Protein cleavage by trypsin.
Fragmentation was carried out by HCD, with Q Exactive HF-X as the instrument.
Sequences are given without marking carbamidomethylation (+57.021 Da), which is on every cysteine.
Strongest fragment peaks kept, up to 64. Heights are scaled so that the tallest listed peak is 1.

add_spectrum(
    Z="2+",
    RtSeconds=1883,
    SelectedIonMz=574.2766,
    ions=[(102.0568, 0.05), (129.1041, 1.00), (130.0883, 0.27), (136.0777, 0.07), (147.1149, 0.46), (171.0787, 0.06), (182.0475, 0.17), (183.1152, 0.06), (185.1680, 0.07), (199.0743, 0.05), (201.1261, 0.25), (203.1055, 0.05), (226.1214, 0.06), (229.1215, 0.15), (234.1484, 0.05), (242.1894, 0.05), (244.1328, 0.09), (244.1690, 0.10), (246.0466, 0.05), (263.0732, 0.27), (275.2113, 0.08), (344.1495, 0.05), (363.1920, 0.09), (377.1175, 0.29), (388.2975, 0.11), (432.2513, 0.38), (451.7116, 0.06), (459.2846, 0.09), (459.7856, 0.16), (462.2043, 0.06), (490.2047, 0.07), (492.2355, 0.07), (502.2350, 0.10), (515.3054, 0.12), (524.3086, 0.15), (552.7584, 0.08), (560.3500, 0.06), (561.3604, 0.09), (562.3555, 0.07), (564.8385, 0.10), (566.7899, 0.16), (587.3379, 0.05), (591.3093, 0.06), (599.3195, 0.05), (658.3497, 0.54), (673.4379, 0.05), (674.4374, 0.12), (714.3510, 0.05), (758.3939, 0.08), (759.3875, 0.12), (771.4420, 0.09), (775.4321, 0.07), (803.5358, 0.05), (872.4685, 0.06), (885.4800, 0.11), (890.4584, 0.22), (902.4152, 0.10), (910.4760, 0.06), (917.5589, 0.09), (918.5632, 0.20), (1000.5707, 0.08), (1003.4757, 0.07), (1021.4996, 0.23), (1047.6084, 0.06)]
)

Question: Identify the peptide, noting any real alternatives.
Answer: DM[+15.9949]NLPEPSTK [99%]

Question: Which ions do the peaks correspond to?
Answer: 147.1149 y(1); 432.2513 y(4); 658.3497 y(6); 771.4420 y(7); 885.4800 y(8); 263.0732 b(2); 377.1175 b(3); 490.2047 b(4); 129.1041 y(1)-H2O; 130.0883 y(1)-NH3; 199.0743 b(2)-CH4SO; 462.2043 a(4); 102.0568 Imm-E

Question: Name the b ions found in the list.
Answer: b2, b3 and b4.

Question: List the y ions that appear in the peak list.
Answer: y1, y4, y6, y7 and y8.

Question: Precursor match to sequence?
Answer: Calc. m/z 574.2686, error +13.9 ppm.